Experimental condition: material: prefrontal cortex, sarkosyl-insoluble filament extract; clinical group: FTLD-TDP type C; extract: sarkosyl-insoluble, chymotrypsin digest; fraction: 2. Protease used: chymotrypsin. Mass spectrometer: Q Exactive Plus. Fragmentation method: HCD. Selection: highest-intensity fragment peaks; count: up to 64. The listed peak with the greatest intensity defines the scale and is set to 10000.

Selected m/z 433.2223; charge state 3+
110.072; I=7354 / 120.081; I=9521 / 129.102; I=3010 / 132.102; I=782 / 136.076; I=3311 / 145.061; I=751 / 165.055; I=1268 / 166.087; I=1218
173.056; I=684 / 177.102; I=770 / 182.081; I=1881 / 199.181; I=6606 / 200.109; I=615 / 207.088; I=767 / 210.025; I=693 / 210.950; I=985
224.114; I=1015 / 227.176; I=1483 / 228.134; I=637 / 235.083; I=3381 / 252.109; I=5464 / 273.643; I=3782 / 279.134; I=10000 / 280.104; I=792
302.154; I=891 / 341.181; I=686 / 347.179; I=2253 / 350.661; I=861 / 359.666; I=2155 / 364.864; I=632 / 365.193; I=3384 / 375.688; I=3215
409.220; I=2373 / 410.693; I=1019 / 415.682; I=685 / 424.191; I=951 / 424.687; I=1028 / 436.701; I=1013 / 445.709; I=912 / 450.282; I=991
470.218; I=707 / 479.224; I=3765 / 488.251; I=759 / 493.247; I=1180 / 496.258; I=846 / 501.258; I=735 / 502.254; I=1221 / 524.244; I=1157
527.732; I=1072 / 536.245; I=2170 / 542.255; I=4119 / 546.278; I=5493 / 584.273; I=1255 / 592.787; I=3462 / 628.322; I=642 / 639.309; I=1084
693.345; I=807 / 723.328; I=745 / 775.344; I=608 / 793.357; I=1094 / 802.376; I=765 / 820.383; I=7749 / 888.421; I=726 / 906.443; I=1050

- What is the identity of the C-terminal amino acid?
  Tyrosine (Y)

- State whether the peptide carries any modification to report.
  None to report.

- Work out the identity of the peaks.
  182.08 is y1 +Y; 279.13 is y2 +P; 723.33 is y7; 820.38 is y8 +P; 410.69 is y8++; 479.22 is y9++ +H; 536.25 is y10++ +N; 592.79 is y11++ +L; 227.18 is b2 +LL; 802.38 is y8-H2O; 470.22 is y9-H2O++; 527.73 is y10-NH3++; 584.27 is y11-NH3++; 501.26 is b10-H2O++; 199.18 is a2; 145.06 is int GS; 224.11 is int NH-CO; 228.13 is int LN; 252.11 is int NH; 341.18 is int PDK; 365.19 is int LNH; 542.26 is int PDKGGS; 110.07 is imm H; 136.08 is imm Y

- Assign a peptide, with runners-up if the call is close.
  LLNHPDKGGSPY (prob. 98%)

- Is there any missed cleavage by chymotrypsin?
  2 left uncut: after L1 and L2.

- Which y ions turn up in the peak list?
  y1, y2, y7, y8, y9, y10 and y11.